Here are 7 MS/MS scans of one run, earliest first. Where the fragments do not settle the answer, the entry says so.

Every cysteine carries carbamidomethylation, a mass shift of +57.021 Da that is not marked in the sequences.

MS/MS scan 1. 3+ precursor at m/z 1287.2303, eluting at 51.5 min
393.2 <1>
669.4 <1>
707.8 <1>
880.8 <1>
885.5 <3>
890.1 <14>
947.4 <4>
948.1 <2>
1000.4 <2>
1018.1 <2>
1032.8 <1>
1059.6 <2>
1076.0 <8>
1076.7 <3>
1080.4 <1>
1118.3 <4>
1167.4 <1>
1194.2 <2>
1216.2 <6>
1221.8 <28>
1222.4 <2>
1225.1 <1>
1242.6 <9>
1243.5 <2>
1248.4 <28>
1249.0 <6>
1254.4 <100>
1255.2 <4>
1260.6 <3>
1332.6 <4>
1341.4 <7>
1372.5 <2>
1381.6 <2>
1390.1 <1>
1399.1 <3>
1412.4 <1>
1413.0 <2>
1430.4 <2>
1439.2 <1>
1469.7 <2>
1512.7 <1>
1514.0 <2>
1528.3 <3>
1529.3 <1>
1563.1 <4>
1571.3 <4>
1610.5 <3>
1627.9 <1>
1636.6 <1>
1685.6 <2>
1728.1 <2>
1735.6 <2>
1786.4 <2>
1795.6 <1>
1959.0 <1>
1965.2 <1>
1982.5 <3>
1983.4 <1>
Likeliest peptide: TCEGRLS[Phospho]VDS[Phospho]QEADSGLDSGTERFPSISESLVNR via the M+1 peak
Match confidence: 60%
Other candidates: T[Phospho]CEGRLSVDS[Phospho]QEADSGLDSGTERFPSISESLVNR via the M+1 peak 15%; TCEGRLS[Phospho]VDS[Phospho]Q[Deamidated]EADSGLDSGTERFPSISESLVNR 5%; T[Phospho]CEGRLS[Phospho]VDSQEADSGLDSGTERFPSISESLVNR via the M+1 peak 5%
Precursor neutral mass: 3858.669 Da (M+1 peak)
Labelled peaks for the first candidate:
393.2 <1> "?"
669.4 <1> "?"
707.8 <1> "?"
880.8 <1> "?"
885.5 <3> "b8-H3PO4"
890.1 <14> "y16^2"
947.4 <4> "y17^2"
948.1 <2> "?"
1000.4 <2> "b9-H3PO4"
1018.1 <2> "?"
1032.8 <1> "?"
1059.6 <2> "?"
1076.0 <8> "?"
1076.7 <3> "?"
1080.4 <1> "?"
1118.3 <4> "?"
1167.4 <1> "?"
1194.2 <2> "?"
1216.2 <6> "?"
1221.8 <28> "?"
1222.4 <2> "?"
1225.1 <1> "?"
1242.6 <9> "?"
1243.5 <2> "?"
1248.4 <28> "b10-NH3"
1249.0 <6> "?"
1254.4 <100> "precursor-H3PO4^3"
1255.2 <4> "?"
1260.6 <3> "?"
1332.6 <4> "y25-H3PO4^2"
1341.4 <7> "?"
1372.5 <2> "?"
1381.6 <2> "?"
1390.1 <1> "?"
1399.1 <3> "?"
1412.4 <1> "?"
1413.0 <2> "?"
1430.4 <2> "?"
1439.2 <1> "?"
1469.7 <2> "?"
1512.7 <1> "?"
1514.0 <2> "?"
1528.3 <3> "b27^2"
1529.3 <1> "?"
1563.1 <4> "?"
1571.3 <4> "?"
1610.5 <3> "b14-H3PO4"
1627.9 <1> "?"
1636.6 <1> "?"
1685.6 <2> "y31-H3PO4^2"
1728.1 <2> "?"
1735.6 <2> "?"
1786.4 <2> "?"
1795.6 <1> "?"
1959.0 <1> "?"
1965.2 <1> "?"
1982.5 <3> "?"
1983.4 <1> "?"

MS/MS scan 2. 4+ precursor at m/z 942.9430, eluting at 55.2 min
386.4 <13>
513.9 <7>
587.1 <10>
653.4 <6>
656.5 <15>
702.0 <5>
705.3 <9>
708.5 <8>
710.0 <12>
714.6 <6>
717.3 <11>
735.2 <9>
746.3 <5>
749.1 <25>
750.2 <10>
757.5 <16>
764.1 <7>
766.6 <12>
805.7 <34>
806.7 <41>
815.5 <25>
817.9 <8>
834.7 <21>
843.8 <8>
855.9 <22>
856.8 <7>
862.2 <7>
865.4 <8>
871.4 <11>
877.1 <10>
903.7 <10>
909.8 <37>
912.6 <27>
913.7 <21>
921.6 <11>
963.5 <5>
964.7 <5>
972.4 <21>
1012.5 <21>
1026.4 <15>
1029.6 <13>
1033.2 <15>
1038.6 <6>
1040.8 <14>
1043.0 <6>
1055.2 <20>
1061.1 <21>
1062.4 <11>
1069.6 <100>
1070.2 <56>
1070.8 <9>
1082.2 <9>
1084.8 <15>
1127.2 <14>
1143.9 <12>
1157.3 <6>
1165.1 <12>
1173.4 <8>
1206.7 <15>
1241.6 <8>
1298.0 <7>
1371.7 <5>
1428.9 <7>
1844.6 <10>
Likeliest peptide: ANQS[Phospho]RPNS[Phospho]SALETLGGEALTNGGLELPSSVTPSHSK via the M+2 peak
Match confidence: 45%
Other candidates: ANQS[Phospho]RPNSS[Phospho]ALETLGGEALTNGGLELPSSVTPSHSK via the M+2 peak 25%; ANQSRPNS[Phospho]S[Phospho]ALETLGGEALTNGGLELPSSVTPSHSK via the M+2 peak 15%
The fragments leave the site open.
Precursor neutral mass: 3767.743 Da (M+2 peak)
Labelled peaks for the first candidate:
386.4 <13> "?"
513.9 <7> "y10^2"
587.1 <10> "b10^2"
653.4 <6> "?"
656.5 <15> "y6"
702.0 <5> "?"
705.3 <9> "?"
708.5 <8> "b12^2"
710.0 <12> "b13-H3PO4^2"
714.6 <6> "?"
717.3 <11> "b6-NH3"
735.2 <9> "?"
746.3 <5> "?"
749.1 <25> "?"
750.2 <10> "?"
757.5 <16> "?"
764.1 <7> "?"
766.6 <12> "b14-H3PO4^2"
805.7 <34> "y16^2"
806.7 <41> "?"
815.5 <25> "b14^2"
817.9 <8> "?"
834.7 <21> "?"
843.8 <8> "b15^2"
855.9 <22> "y17^2"
856.8 <7> "?"
862.2 <7> "?"
865.4 <8> "?"
871.4 <11> "?"
877.1 <10> "?"
903.7 <10> "y18-H2O^2"
909.8 <37> "?"
912.6 <27> "y18^2"
913.7 <21> "?"
921.6 <11> "?"
963.5 <5> "b18-H2O^2"
964.7 <5> "?"
972.4 <21> "b18^2"
1012.5 <21> "y20^2"
1026.4 <15> "y10"
1029.6 <13> "?"
1033.2 <15> "?"
1038.6 <6> "?"
1040.8 <14> "y21^2"
1043.0 <6> "?"
1055.2 <20> "?"
1061.1 <21> "?"
1062.4 <11> "?"
1069.6 <100> "y22^2"
1070.2 <56> "?"
1070.8 <9> "?"
1082.2 <9> "?"
1084.8 <15> "?"
1127.2 <14> "?"
1143.9 <12> "?"
1157.3 <6> "?"
1165.1 <12> "b22^2"
1173.4 <8> "b10"
1206.7 <15> "?"
1241.6 <8> "?"
1298.0 <7> "y26^2"
1371.7 <5> "?"
1428.9 <7> "?"
1844.6 <10> "?"

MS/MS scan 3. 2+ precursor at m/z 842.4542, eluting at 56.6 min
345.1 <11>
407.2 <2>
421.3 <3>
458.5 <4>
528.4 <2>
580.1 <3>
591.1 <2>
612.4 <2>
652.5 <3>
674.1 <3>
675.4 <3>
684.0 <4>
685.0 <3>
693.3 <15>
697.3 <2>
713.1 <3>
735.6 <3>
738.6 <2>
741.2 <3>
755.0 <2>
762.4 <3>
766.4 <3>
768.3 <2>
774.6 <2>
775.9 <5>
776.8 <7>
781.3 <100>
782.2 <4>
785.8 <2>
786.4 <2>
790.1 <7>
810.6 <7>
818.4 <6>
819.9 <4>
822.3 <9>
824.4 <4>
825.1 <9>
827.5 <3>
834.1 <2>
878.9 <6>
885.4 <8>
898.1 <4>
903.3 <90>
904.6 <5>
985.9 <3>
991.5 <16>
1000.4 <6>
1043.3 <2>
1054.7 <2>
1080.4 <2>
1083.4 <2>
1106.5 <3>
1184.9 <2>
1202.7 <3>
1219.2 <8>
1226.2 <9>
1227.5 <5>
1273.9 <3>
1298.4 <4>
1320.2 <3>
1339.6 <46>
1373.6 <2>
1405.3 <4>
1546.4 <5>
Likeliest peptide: HLLTDLPLPPELPGGD
Match confidence: 99%
Error: +3.5 ppm
Matched intensity: 65%
Precursor neutral mass: 1682.894 Da
Termini: one end was not made by the enzyme
Labelled peaks:
345.1 <11> "y4"
407.2 <2> "?"
421.3 <3> "?"
458.5 <4> "?"
528.4 <2> "?"
580.1 <3> "b5"
591.1 <2> "?"
612.4 <2> "?"
652.5 <3> "?"
674.1 <3> "?"
675.4 <3> "b6-H2O"
684.0 <4> "y7"
685.0 <3> "?"
693.3 <15> "b6"
697.3 <2> "?"
713.1 <3> "?"
735.6 <3> "?"
738.6 <2> "?"
741.2 <3> "?"
755.0 <2> "?"
762.4 <3> "a7"
766.4 <3> "?"
768.3 <2> "?"
774.6 <2> "?"
775.9 <5> "?"
776.8 <7> "?"
781.3 <100> "y8"
782.2 <4> "y8 13C"
785.8 <2> "?"
786.4 <2> "?"
790.1 <7> "b7"
810.6 <7> "?"
818.4 <6> "?"
819.9 <4> "?"
822.3 <9> "?"
824.4 <4> "?"
825.1 <9> "?"
827.5 <3> "?"
834.1 <2> "?"
878.9 <6> "?"
885.4 <8> "b8-H2O"
898.1 <4> "?"
903.3 <90> "b8"
904.6 <5> "?"
985.9 <3> "?"
991.5 <16> "y10"
1000.4 <6> "b9"
1043.3 <2> "?"
1054.7 <2> "?"
1080.4 <2> "?"
1083.4 <2> "?"
1106.5 <3> "?"
1184.9 <2> "?"
1202.7 <3> "?"
1219.2 <8> "?"
1226.2 <9> "b11"
1227.5 <5> "?"
1273.9 <3> "?"
1298.4 <4> "?"
1320.2 <3> "?"
1339.6 <46> "b12"
1373.6 <2> "?"
1405.3 <4> "?"
1546.4 <5> "?"

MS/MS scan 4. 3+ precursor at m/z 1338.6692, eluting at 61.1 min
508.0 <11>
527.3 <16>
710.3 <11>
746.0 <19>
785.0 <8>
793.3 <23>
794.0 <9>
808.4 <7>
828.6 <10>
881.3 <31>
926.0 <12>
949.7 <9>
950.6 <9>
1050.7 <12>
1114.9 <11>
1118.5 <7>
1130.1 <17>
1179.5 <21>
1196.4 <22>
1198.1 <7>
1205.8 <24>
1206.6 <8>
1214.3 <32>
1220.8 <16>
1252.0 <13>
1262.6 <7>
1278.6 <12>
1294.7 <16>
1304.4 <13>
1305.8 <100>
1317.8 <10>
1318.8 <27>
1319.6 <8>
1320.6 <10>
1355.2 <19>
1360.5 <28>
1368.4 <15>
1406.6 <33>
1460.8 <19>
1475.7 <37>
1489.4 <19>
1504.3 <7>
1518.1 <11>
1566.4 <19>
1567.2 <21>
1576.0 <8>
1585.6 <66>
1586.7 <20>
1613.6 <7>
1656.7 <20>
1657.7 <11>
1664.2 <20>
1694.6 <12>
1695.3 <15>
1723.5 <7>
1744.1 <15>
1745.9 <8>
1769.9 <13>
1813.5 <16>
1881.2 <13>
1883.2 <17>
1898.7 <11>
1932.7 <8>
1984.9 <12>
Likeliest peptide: RQEIPSGLPDISLS[Phospho]PLNMAQEAPPICDSQSLVQITK via the M+1 peak
Match confidence: 75%
Other candidates: RQEIPSGLPDIS[Phospho]LSPLNMAQEAPPICDSQSLVQITK via the M+1 peak 15%; RQEIPSGLPDISLS[Phospho]PLN[Deamidated]MAQEAPPICDSQSLVQITK 5%
Precursor neutral mass: 4012.986 Da (M+1 peak)
Labelled peaks for the first candidate:
508.0 <11> "?"
527.3 <16> "b4"
710.3 <11> "?"
746.0 <19> "?"
785.0 <8> "?"
793.3 <23> "y14^2"
794.0 <9> "?"
808.4 <7> "?"
828.6 <10> "?"
881.3 <31> "b8"
926.0 <12> "?"
949.7 <9> "b17^2"
950.6 <9> "?"
1050.7 <12> "b19^2"
1114.9 <11> "b20^2"
1118.5 <7> "y10"
1130.1 <17> "b21-H3PO4^2"
1179.5 <21> "b21^2"
1196.4 <22> "?"
1198.1 <7> "?"
1205.8 <24> "?"
1206.6 <8> "?"
1214.3 <32> "b22^2 or b23-H3PO4^2"
1220.8 <16> "y22^2"
1252.0 <13> "?"
1262.6 <7> "b24-H3PO4^2"
1278.6 <12> "y11"
1294.7 <16> "?"
1304.4 <13> "y23^2"
1305.8 <100> "precursor-H3PO4^3"
1317.8 <10> "?"
1318.8 <27> "?"
1319.6 <8> "?"
1320.6 <10> "?"
1355.2 <19> "y25-H3PO4^2"
1360.5 <28> "y24^2"
1368.4 <15> "b25^2"
1406.6 <33> "b13"
1460.8 <19> "y26^2"
1475.7 <37> "b14-H3PO4"
1489.4 <19> "?"
1504.3 <7> "?"
1518.1 <11> "y27^2"
1566.4 <19> "?"
1567.2 <21> "y28^2"
1576.0 <8> "?"
1585.6 <66> "y14"
1586.7 <20> "y14 13C"
1613.6 <7> "b29^2"
1656.7 <20> "y15 or b30^2"
1657.7 <11> "?"
1664.2 <20> "b31-H3PO4^2"
1694.6 <12> "?"
1695.3 <15> "y31^2"
1723.5 <7> "?"
1744.1 <15> "y32^2"
1745.9 <8> "?"
1769.9 <13> "?"
1813.5 <16> "?"
1881.2 <13> "?"
1883.2 <17> "b34^2"
1898.7 <11> "?"
1932.7 <8> "?"
1984.9 <12> "y18"

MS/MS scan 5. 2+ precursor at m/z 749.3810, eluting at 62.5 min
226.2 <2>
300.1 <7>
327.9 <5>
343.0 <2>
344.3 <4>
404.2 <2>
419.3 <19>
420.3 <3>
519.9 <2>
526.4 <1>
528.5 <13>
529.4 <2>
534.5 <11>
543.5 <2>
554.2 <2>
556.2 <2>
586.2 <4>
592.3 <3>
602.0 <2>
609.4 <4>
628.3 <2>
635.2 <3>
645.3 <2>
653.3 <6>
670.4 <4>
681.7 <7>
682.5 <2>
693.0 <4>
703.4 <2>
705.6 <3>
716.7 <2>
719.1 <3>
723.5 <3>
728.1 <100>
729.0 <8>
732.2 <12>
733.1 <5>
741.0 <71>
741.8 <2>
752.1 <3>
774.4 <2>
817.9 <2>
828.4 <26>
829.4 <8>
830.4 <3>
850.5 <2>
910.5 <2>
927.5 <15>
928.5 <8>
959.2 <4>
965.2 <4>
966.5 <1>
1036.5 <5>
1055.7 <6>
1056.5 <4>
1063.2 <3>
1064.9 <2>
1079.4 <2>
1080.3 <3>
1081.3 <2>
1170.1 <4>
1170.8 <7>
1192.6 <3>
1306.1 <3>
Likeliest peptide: [Carbamyl]-ANVDKVFFDLMR
Match confidence: 90%
Error: +1.9 ppm
Matched intensity: 29%
Precursor neutral mass: 1496.747 Da
Labelled peaks:
226.2 <2> "?"
300.1 <7> "a3"
327.9 <5> "?"
343.0 <2> "?"
344.3 <4> "?"
404.2 <2> "?"
419.3 <19> "y3"
420.3 <3> "y3 13C"
519.9 <2> "?"
526.4 <1> "?"
528.5 <13> "y8^2"
529.4 <2> "?"
534.5 <11> "y4"
543.5 <2> "?"
554.2 <2> "?"
556.2 <2> "?"
586.2 <4> "?"
592.3 <3> "?"
602.0 <2> "?"
609.4 <4> "?"
628.3 <2> "?"
635.2 <3> "?"
645.3 <2> "?"
653.3 <6> "?"
670.4 <4> "b6"
681.7 <7> "?"
682.5 <2> "?"
693.0 <4> "?"
703.4 <2> "?"
705.6 <3> "?"
716.7 <2> "?"
719.1 <3> "?"
723.5 <3> "?"
728.1 <100> "?"
729.0 <8> "?"
732.2 <12> "?"
733.1 <5> "?"
741.0 <71> "?"
741.8 <2> "?"
752.1 <3> "?"
774.4 <2> "?"
817.9 <2> "?"
828.4 <26> "y6"
829.4 <8> "y6 13C"
830.4 <3> "?"
850.5 <2> "?"
910.5 <2> "?"
927.5 <15> "y7"
928.5 <8> "y7 13C"
959.2 <4> "?"
965.2 <4> "?"
966.5 <1> "?"
1036.5 <5> "?"
1055.7 <6> "y8"
1056.5 <4> "y8 13C"
1063.2 <3> "?"
1064.9 <2> "?"
1079.4 <2> "?"
1080.3 <3> "?"
1081.3 <2> "?"
1170.1 <4> "?"
1170.8 <7> "y9"
1192.6 <3> "b10"
1306.1 <3> "?"

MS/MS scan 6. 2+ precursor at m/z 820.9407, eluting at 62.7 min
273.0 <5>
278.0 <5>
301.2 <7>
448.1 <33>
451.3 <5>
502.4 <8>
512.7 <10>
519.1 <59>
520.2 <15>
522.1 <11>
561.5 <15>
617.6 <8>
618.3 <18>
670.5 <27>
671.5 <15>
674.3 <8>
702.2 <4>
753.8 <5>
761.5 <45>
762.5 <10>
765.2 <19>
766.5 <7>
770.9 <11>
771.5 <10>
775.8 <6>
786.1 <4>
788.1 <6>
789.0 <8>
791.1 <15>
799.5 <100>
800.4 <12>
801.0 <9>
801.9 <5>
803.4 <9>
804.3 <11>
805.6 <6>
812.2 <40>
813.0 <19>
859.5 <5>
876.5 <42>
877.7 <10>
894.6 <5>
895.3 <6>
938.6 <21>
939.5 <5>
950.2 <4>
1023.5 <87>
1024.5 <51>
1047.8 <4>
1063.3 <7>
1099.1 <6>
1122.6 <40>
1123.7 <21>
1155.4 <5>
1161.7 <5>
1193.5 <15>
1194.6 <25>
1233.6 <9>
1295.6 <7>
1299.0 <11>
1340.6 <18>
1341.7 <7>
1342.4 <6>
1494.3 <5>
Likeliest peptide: [Carbamyl]-GSIFAVFDSIQSAKK
Match confidence: 85%
Error: +6.0 ppm
Matched intensity: 57%
Precursor neutral mass: 1639.867 Da
Labelled peaks:
273.0 <5> "a3"
278.0 <5> "?"
301.2 <7> "b3"
448.1 <33> "b4"
451.3 <5> "?"
502.4 <8> "?"
512.7 <10> "y9^2"
519.1 <59> "b5"
520.2 <15> "b5 13C"
522.1 <11> "?"
561.5 <15> "y5 or y10^2"
617.6 <8> "?"
618.3 <18> "b6"
670.5 <27> "?"
671.5 <15> "?"
674.3 <8> "y6"
702.2 <4> "?"
753.8 <5> "?"
761.5 <45> "y7"
762.5 <10> "y7 13C"
765.2 <19> "b7"
766.5 <7> "?"
770.9 <11> "y14^2"
771.5 <10> "?"
775.8 <6> "?"
786.1 <4> "?"
788.1 <6> "?"
789.0 <8> "?"
791.1 <15> "?"
799.5 <100> "?"
800.4 <12> "?"
801.0 <9> "?"
801.9 <5> "?"
803.4 <9> "?"
804.3 <11> "?"
805.6 <6> "?"
812.2 <40> "precursor-H2O^2"
813.0 <19> "?"
859.5 <5> "y8-NH3"
876.5 <42> "y8"
877.7 <10> "y8 13C"
894.6 <5> "?"
895.3 <6> "?"
938.6 <21> "?"
939.5 <5> "?"
950.2 <4> "?"
1023.5 <87> "y9"
1024.5 <51> "y9 13C"
1047.8 <4> "?"
1063.3 <7> "?"
1099.1 <6> "?"
1122.6 <40> "y10"
1123.7 <21> "y10 13C"
1155.4 <5> "?"
1161.7 <5> "?"
1193.5 <15> "y11"
1194.6 <25> "?"
1233.6 <9> "?"
1295.6 <7> "b12"
1299.0 <11> "?"
1340.6 <18> "y12"
1341.7 <7> "y12 13C"
1342.4 <6> "?"
1494.3 <5> "?"

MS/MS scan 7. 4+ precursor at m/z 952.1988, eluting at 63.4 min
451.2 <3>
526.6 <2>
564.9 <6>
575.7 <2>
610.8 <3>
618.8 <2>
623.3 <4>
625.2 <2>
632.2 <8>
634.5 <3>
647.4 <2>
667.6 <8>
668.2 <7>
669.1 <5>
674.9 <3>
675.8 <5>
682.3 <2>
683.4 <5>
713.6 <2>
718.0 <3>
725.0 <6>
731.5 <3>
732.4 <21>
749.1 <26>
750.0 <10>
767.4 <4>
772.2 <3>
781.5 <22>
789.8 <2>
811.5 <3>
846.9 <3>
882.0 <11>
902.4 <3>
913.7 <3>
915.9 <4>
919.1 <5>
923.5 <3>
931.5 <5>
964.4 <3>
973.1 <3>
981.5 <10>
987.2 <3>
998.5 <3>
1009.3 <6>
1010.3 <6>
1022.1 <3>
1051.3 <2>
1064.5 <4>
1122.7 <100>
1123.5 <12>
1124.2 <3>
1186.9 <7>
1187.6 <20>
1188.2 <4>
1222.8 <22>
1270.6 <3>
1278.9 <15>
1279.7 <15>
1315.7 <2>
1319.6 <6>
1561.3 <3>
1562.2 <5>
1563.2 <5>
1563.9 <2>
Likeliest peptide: LRS[Phospho]QS[Phospho]ECQVLAEPEGVVAADWDILMQPPPRPR via the M+1 peak
Match confidence: 85%
Matched intensity: 58%
Precursor neutral mass: 3804.766 Da (M+1 peak)
Labelled peaks:
451.2 <3> "?"
526.6 <2> "?"
564.9 <6> "?"
575.7 <2> "?"
610.8 <3> "?"
618.8 <2> "?"
623.3 <4> "?"
625.2 <2> "?"
632.2 <8> "b10-H3PO4^2"
634.5 <3> "?"
647.4 <2> "?"
667.6 <8> "b11-H3PO4^2 or y18-H2O^3"
668.2 <7> "?"
669.1 <5> "?"
674.9 <3> "?"
675.8 <5> "?"
682.3 <2> "?"
683.4 <5> "?"
713.6 <2> "?"
718.0 <3> "?"
725.0 <6> "?"
731.5 <3> "?"
732.4 <21> "b12-H3PO4^2 or b5"
749.1 <26> "y20^3"
750.0 <10> "?"
767.4 <4> "?"
772.2 <3> "?"
781.5 <22> "b12^2"
789.8 <2> "?"
811.5 <3> "?"
846.9 <3> "?"
882.0 <11> "y15^2"
902.4 <3> "?"
913.7 <3> "?"
915.9 <4> "?"
919.1 <5> "?"
923.5 <3> "?"
931.5 <5> "y16^2"
964.4 <3> "?"
973.1 <3> "b17-H3PO4^2"
981.5 <10> "y17^2"
987.2 <3> "?"
998.5 <3> "?"
1009.3 <6> "?"
1010.3 <6> "?"
1022.1 <3> "?"
1051.3 <2> "b8-H3PO4"
1064.5 <4> "?"
1122.7 <100> "y20^2"
1123.5 <12> "?"
1124.2 <3> "?"
1186.9 <7> "?"
1187.6 <20> "y10-NH3 or y21^2"
1188.2 <4> "?"
1222.8 <22> "y22^2"
1270.6 <3> "?"
1278.9 <15> "y23^2"
1279.7 <15> "?"
1315.7 <2> "?"
1319.6 <6> "y11"
1561.3 <3> "?"
1562.2 <5> "?"
1563.2 <5> "?"
1563.9 <2> "?"

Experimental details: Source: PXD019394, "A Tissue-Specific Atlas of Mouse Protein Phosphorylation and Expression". The sample was sourced from Mus musculus. Conditions of this sample: run type: fraction series; material: testis; extract: phosphopeptides, SCX-IMAC enrichment; fraction: 7. The proteins had been digested by trypsin. Data were collected with CID fragmentation on LTQ Orbitrap. Low-resolution MS/MS; allow 0.5 m/z on fragment masses.